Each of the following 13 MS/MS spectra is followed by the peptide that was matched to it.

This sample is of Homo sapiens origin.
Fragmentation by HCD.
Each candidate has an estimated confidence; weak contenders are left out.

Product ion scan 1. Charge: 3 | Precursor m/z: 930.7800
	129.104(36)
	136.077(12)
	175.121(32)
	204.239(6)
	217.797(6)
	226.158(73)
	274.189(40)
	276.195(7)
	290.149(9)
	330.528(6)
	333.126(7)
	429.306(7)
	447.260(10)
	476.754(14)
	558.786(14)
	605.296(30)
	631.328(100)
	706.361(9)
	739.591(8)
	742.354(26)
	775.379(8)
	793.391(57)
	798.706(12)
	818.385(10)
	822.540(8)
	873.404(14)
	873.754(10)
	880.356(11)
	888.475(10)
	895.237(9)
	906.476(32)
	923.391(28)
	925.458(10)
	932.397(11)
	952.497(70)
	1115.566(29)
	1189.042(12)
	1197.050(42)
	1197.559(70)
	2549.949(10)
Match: TAPKPTMADELYNQDYPIHSVEDR
Confidence: 90%
Error: +7.7 ppm
What each peak is:
mz,ion
1197.559,y20(2+) isotope
952.497,y8
1197.050,y20(2+)
175.121,y1
605.296,y5
1115.566,y9
742.354,y6
476.754,y8(2+)
136.077,imm. Y
818.385,y13(2+)
290.149,y2

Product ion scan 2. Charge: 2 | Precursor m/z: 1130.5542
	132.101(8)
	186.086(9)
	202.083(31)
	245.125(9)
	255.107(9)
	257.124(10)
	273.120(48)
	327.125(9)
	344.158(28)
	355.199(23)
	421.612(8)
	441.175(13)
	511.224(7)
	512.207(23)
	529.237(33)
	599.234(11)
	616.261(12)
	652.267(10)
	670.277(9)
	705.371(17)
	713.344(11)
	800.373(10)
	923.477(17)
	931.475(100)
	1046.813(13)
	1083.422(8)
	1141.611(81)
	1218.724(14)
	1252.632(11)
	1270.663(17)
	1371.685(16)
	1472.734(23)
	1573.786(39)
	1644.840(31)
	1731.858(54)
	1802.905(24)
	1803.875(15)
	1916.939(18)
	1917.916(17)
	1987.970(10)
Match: NSAANASATTTEPLPEKTQESL
Confidence: 99%
Error: +3.2 ppm
What each peak is:
mz,ion
931.475,y8
1141.611,y10
1731.858,y16
273.120,b3
1573.786,y14
529.237,b6
202.083,b2
1644.840,y15
344.158,b4
1802.905,y17
355.199,int PEK
512.207,b6-17
1472.734,y13
1916.939,y18
1270.663,y11
705.371,y6
1371.685,y12
441.175,b5-17
616.261,b7
599.234,b7-17
713.344,int PEKTQE
1252.632,y11-18
257.124,int AAN
1987.970,y19
327.125,b4-17
186.086,int AN
255.107,b3-18
670.277,b8-17
245.125,a3
132.101,y1
511.224,b6-18

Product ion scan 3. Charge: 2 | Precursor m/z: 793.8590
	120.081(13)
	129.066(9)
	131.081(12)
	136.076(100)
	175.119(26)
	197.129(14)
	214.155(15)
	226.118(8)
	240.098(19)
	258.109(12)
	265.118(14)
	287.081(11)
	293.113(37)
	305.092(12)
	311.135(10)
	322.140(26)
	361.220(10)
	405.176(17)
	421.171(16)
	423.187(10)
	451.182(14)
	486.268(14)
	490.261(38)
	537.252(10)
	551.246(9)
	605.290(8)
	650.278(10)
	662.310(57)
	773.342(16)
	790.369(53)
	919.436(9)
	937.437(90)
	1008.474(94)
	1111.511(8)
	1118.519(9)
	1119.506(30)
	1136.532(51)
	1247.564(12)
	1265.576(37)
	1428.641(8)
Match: SAYEQAFQGDESVR
Confidence: 99%
Error: +1.6 ppm
What each peak is:
mz,ion
136.076,imm. Y
1008.474,y9
937.437,y8
662.310,y6
790.369,y7
1136.532,y10
490.261,y4
1265.576,y11
293.113,int YE
1119.506,y10-17
322.140,b3
175.119,y1
240.098,int EQ-18
773.342,y7-17
421.171,int YEQ
265.118,int YE-28
451.182,b4
120.081,imm. F
258.109,int EQ
131.081,a2
1247.564,y11-18
423.187,a4
361.220,y3
650.278,b6
1118.519,y10-18
605.290,y5
1428.641,y12

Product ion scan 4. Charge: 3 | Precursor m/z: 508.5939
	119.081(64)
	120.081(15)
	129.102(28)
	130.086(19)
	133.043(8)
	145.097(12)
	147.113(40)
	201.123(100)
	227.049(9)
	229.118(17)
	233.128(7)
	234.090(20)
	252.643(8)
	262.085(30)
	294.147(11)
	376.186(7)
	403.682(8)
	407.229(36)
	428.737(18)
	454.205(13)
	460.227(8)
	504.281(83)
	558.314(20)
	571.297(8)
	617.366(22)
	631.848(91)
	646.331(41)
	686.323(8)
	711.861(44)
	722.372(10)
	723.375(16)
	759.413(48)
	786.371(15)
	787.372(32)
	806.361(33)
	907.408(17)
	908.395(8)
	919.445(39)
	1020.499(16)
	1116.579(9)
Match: TC(cam)FNRLDLPPYK
Confidence: 99%
Error: -0.2 ppm
What each peak is:
mz,ion
201.123,int LD-28
631.848,y10(2+)
504.281,y4
711.861,y11(2+)
147.113,y1
407.229,y3
262.085,b2
129.102,y1-18
617.366,y5
558.314,y9(2+)
234.090,a2
130.086,y1-17
907.408,b7
229.118,int LD
1020.499,b8
120.081,imm. F
454.205,b7(2+)
252.643,y4(2+)
133.043,imm. C(cam)

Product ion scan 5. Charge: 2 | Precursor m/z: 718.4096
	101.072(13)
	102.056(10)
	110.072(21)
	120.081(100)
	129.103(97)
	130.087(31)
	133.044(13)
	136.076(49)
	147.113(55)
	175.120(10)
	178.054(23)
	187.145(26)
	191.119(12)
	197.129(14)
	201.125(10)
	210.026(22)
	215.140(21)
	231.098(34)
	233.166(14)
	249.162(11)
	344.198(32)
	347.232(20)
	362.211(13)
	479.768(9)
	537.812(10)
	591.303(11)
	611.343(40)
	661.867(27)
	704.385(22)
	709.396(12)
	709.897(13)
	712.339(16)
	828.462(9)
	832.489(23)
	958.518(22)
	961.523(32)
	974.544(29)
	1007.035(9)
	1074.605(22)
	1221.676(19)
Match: LTFLEKLEDTVK
Confidence: 99%
Error: +5.3 ppm
What each peak is:
mz,ion
120.081,imm. F
129.103,y1-18
147.113,y1
611.343,y10(2+)
344.198,b3-18
961.523,y8
130.087,y1-17
974.544,b8
661.867,y11(2+)
187.145,a2
832.489,y7
704.385,y6
1074.605,y9
215.140,b2
347.232,y3
1221.676,y10
197.129,b2-18
709.897,prec-17(2+)
362.211,b3
709.396,prec-18(2+)
591.303,y5
537.812,y9(2+)
201.125,int TV
102.056,imm. E

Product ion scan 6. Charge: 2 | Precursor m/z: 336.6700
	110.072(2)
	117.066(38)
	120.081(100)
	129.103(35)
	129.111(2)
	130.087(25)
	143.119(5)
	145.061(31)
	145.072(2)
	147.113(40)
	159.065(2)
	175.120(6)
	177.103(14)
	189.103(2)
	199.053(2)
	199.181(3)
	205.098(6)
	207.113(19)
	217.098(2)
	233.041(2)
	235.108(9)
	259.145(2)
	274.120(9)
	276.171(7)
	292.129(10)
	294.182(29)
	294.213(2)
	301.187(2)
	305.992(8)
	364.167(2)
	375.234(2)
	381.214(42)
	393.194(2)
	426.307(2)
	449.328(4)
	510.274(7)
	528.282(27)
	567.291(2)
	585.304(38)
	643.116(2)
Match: SGFSFK
Confidence: 99%
Error: -3.6 ppm
What each peak is:
mz,ion
120.081,imm. F
381.214,y3
147.113,y1
117.066,a2
585.304,y5
129.103,y1-18
145.061,b2
294.182,y2
528.282,y4
130.087,y1-17
207.113,int FS-28
177.103,int GF-28
292.129,b3
274.120,b3-18
235.108,int FS
276.171,y2-18
510.274,y4-18
205.098,int GF
217.098,int FS-18
567.291,y5-18

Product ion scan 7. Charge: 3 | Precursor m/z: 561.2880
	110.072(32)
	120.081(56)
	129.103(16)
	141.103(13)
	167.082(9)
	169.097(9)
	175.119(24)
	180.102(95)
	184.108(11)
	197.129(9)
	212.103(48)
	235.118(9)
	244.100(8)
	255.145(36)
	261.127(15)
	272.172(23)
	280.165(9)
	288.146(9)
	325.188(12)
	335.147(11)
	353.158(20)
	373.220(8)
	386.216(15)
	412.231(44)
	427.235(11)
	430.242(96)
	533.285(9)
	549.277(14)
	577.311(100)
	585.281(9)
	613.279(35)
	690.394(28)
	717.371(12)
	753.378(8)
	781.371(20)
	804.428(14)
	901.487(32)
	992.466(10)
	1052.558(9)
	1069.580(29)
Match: LM(ox)TNHPAPNLFGTPR
Confidence: 99%
Error: +0.9 ppm
What each peak is:
mz,ion
577.311,y5
430.242,y4
120.081,imm. F
212.103,int PN
412.231,y4-18
255.145,y2-17
613.279,b5
901.487,y8
110.072,imm. H
1069.580,y10
690.394,y6
175.119,y1
272.172,y2
353.158,int TNH
781.371,b7
261.127,b2
549.277,b5-64
141.103,int PA-28
717.371,b7-64
325.188,int PNL
335.147,int TNH-18
184.108,int PN-28
992.466,b9
1052.558,y10-17
235.118,int HP
169.097,int PA
585.281,a5
197.129,b2-64
373.220,y3
753.378,a7

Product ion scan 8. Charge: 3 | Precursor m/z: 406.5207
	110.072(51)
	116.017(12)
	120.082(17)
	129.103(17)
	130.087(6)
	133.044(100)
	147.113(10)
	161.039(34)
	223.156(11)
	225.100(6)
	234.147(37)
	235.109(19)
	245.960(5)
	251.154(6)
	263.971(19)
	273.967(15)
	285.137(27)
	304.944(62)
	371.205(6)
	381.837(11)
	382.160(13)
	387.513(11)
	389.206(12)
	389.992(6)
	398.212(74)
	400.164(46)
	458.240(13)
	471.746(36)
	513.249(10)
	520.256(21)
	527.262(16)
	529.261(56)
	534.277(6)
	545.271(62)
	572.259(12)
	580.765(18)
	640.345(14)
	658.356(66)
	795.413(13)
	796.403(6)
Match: C(cam)DFHISSHSK
Confidence: 99%
Error: +8.8 ppm
What each peak is:
mz,ion
133.044,a1
398.212,y7(2+)
658.356,y6
545.271,y5
529.261,y9(2+)
110.072,imm. H
400.164,int DFH
234.147,y2
471.746,y8(2+)
285.137,int FH
520.256,y9-18(2+)
129.103,y1-18
120.082,imm. F
527.262,y5-18
640.345,y6-18
795.413,y7
458.240,y4
389.206,y7-18(2+)
223.156,int HI-28
147.113,y1
513.249,int DFHI
130.087,y1-17
371.205,y3
225.100,int SH
251.154,int HI

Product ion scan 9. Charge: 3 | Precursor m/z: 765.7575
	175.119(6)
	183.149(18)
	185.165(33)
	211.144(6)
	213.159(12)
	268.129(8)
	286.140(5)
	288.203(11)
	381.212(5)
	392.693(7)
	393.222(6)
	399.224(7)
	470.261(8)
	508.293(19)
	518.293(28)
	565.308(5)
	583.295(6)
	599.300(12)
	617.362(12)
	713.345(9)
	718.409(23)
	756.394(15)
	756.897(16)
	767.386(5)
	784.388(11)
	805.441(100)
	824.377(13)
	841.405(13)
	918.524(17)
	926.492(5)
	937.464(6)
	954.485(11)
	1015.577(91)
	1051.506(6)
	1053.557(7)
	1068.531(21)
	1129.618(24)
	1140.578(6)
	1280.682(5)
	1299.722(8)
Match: VIPSTLAENAGLNPISTVTELR
Confidence: 99%
Error: +1.1 ppm
What each peak is:
mz,ion
805.441,y7
1015.577,y9
185.165,a2
518.293,y4
1129.618,y10
718.409,y6
508.293,y9(2+)
183.149,int IP-28
918.524,y8
617.362,y5
213.159,b2
599.300,int PSTLAE
288.203,y2
470.261,int PSTLA
1299.722,y12
268.129,int PST-18
399.224,int IPST
1053.557,b11
175.119,y1
211.144,int IP
565.308,y10(2+)
286.140,int PST
1280.682,b13

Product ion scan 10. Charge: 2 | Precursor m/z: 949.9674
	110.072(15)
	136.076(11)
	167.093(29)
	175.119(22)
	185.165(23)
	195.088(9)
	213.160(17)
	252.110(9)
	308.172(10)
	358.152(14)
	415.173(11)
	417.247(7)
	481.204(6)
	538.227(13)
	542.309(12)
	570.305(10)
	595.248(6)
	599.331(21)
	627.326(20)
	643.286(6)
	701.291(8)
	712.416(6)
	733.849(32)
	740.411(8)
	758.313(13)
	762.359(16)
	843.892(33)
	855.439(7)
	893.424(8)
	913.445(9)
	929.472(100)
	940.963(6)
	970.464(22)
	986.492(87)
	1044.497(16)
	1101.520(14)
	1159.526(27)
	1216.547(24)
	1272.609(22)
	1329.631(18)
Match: IVYGHLDDPASQEIERG
Confidence: 99%
Error: +1.7 ppm
What each peak is:
mz,ion
986.492,y9
843.892,y15(2+)
733.849,y13(2+)
167.093,int GH-28
1216.547,y11
185.165,a2
1329.631,y12
213.160,b2
762.359,y14(2+)
110.072,imm. H
1101.520,y10
358.152,int YGH
542.309,a5
136.076,imm. Y
308.172,int GHL
570.305,b5
913.445,b8
195.088,int GH
893.424,y16(2+)
481.204,int HLDD
940.963,prec-18(2+)

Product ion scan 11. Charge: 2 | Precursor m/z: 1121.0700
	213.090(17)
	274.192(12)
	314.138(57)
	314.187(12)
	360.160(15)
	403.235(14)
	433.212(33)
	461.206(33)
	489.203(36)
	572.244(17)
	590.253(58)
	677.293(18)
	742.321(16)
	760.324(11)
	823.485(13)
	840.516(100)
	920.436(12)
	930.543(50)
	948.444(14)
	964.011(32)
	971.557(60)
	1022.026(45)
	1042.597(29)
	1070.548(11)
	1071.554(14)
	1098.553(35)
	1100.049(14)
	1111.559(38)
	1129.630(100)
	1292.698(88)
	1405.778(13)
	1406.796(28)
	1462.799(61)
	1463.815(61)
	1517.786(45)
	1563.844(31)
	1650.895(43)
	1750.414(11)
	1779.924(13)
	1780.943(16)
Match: TPDFESTGLYSAM(ox)PRDILIV
Confidence: 90%
Error: +9.8 ppm
What each peak is:
mz,ion
1463.815,y13
590.253,b5
314.138,b3
1022.026,y18(2+)
489.203,int PDFE
433.212,a4
461.206,b4
1406.796,y12
677.293,b6
572.244,b5-18
1780.943,y16
360.160,int PDF
948.444,b9
760.324,b7-18
1070.548,y19(2+)

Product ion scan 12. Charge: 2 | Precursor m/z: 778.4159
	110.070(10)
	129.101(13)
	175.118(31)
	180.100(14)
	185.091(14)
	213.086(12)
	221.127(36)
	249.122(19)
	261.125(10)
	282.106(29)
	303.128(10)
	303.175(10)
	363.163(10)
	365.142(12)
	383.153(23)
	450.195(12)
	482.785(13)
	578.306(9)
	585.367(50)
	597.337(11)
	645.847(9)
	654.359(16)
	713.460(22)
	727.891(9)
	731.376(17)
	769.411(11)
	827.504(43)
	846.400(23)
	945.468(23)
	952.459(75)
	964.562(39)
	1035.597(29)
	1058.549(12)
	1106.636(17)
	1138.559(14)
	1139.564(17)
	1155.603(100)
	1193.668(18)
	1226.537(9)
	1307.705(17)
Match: TFNSAAHNKPSLIR
Confidence: 99%
Error: -6.1 ppm
What each peak is:
mz,ion
585.367,y5
827.504,y7
964.562,y8
221.127,a2
175.118,y1
1035.597,y9
713.460,y6
249.122,b2
1193.668,y11
1307.705,y12
1106.636,y10
654.359,y12(2+)
185.091,int PS
482.785,y8(2+)
450.195,b4
597.337,y11(2+)
769.411,prec-18(2+)
363.163,b3
110.070,imm. H
645.847,y12-17(2+)
727.891,y13(2+)

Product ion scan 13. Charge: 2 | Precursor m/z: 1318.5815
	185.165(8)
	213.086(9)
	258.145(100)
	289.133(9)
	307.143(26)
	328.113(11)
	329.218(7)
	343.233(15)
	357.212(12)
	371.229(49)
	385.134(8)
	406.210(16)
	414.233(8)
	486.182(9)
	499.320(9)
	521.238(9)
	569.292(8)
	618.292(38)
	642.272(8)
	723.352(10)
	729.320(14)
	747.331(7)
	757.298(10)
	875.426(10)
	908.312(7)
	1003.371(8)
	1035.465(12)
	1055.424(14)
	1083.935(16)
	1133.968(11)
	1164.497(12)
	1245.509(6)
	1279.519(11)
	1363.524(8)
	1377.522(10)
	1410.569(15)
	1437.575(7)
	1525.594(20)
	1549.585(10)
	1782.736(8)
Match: SGIIVGPDDSAVDMDEC(cam)KEPDVC(cam)K
Confidence: 99%
Error: +1.2 ppm
What each peak is:
mz,ion
258.145,b3
371.229,b4
618.292,y5
307.143,y2
1525.594,y12
1083.935,y19(2+)
406.210,y3
1410.569,y11
343.233,a4
729.320,y6-18
1055.424,y18(2+)
1035.465,y8
1164.497,y9
1279.519,y10
328.113,int PDD
875.426,y7
213.086,int PD
289.133,y2-18
521.238,y4
486.182,int PDDSA
1782.736,y15
385.134,int GPDD
747.331,y6